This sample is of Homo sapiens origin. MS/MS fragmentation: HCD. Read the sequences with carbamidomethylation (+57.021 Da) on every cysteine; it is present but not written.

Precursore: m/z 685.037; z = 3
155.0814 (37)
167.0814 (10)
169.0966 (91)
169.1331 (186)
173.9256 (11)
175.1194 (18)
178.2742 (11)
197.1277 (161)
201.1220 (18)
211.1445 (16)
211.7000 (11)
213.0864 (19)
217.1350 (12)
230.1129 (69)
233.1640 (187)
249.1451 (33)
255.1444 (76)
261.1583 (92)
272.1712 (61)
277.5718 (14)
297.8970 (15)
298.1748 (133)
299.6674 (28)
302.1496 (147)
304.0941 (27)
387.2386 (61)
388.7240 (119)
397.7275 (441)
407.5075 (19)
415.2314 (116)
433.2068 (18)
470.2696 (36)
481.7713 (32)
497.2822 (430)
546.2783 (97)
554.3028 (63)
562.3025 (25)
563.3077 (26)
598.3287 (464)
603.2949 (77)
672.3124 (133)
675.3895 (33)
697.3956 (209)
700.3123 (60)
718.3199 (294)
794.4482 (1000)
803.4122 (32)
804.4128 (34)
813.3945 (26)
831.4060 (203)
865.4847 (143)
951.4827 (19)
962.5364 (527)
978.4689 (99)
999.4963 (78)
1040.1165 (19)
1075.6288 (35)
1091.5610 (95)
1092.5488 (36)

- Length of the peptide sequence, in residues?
  Its length is 19 residues.

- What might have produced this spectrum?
  1) FLPGFLMGDLPAPVTPQPR 99%

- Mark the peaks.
  155.0814 is int(PG); 169.0966 is int(PA); 169.1331 is int(PV-28); 175.1194 is y1; 197.1277 is int(PV); 201.1220 is int(VT); 211.1445 is int(LP); 233.1640 is a2; 249.1451 is y4^2; 255.1444 is y2-17; 261.1583 is b2; 272.1712 is y2; 298.1748 is int(PVT); 299.6674 is y5^2; 302.1496 is int(PGF); 304.0941 is int(MGD); 387.2386 is a4; 388.7240 is y7-18^2; 397.7275 is y7^2; 415.2314 is b4; 481.7713 is y9^2; 497.2822 is y4; 562.3025 is b5; 598.3287 is y5; 603.2949 is int(PGFLMG); 675.3895 is b6; 697.3956 is y6; 794.4482 is y7; 865.4847 is y8; 962.5364 is y9; 978.4689 is b9; 1075.6288 is y10; 1091.5610 is b10